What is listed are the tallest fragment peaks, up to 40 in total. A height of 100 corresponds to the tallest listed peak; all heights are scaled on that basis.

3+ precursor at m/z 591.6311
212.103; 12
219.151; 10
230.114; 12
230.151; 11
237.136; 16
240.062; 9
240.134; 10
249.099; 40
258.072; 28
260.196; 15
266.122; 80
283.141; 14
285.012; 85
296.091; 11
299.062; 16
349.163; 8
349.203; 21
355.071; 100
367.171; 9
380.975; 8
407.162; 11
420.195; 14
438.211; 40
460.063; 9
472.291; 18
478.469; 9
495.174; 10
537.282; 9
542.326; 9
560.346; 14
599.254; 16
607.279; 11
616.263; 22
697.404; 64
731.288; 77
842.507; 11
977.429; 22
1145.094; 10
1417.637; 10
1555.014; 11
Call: (+27.99)-NDTKEDVFVHQTAIK
Chance of being right: 80%
Close rivals: none of these 20%
Ions assigned:
  731.288 b6
  697.404 y6
  438.211 internal HQTA
  258.072 b2
  977.429 b8
  616.263 b5
  349.203 y6++
  260.196 y2
  560.346 y5
  607.279 b10++
  407.162 b7-NH3++
  542.326 y5-H2O
  240.062 b2-H2O

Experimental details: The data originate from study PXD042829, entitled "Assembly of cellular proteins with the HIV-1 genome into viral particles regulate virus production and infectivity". Origin (species): Homo sapiens. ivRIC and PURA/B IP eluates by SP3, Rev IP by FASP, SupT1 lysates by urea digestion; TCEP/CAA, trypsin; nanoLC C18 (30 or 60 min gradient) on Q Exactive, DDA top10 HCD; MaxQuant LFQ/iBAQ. Sample conditions: strain: SupT1; material: virion RNA interactome capture eluate (oligo(dT) capture of purified viral particles). Peptides were generated by digestion with trypsin. Measured on Q Exactive. Note that fragments of known charge are reported as if singly charged.